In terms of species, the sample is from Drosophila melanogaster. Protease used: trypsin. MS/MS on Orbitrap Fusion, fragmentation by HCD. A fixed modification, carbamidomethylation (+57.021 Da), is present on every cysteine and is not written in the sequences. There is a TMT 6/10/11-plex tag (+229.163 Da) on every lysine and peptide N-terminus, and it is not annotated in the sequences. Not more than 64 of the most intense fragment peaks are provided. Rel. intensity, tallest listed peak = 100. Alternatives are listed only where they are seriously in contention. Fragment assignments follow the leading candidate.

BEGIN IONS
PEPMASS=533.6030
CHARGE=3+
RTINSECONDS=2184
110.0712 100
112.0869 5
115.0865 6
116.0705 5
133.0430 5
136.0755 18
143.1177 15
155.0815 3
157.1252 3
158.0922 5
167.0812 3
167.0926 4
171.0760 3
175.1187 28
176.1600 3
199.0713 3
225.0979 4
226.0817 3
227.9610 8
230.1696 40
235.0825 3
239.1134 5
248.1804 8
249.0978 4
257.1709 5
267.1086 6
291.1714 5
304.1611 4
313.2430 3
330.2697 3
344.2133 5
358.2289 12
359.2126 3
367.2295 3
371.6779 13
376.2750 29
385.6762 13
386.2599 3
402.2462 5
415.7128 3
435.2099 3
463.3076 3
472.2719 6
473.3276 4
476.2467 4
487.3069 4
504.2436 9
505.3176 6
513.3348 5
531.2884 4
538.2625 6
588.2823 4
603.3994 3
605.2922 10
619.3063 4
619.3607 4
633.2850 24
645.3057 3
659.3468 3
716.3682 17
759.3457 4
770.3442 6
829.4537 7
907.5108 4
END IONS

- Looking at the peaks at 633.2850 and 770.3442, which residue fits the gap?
  They sit 137.0592 apart, and that matches histidine (H) (residue mass 137.0589).

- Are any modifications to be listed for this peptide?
  The answer is no.

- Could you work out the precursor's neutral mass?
  1597.787 Da = 3 × (m/z − 1.00728).

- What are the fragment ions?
  y1 (175.1187), y4 (402.2462), y5 (531.2884), y6 (659.3468), y7 (716.3682), y8 (829.4537), b1 (344.2133), b2 (504.2436), b3 (633.2850), b4 (770.3442), b4^2+ (385.6762), y1-17 (158.0922), a2 (476.2467), a3 (605.2922), int. EH-28 (239.1134), int. EH-18 (249.0978), int. EH (267.1086), Imm-H (110.0712), Imm-R-17 (112.0869), Imm-C(cam) (133.0430), tag ion (230.1696)

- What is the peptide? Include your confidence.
  NCEHLGQEGAVR (confidence 0.99)

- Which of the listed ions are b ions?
  b1, b2, b3 and b4.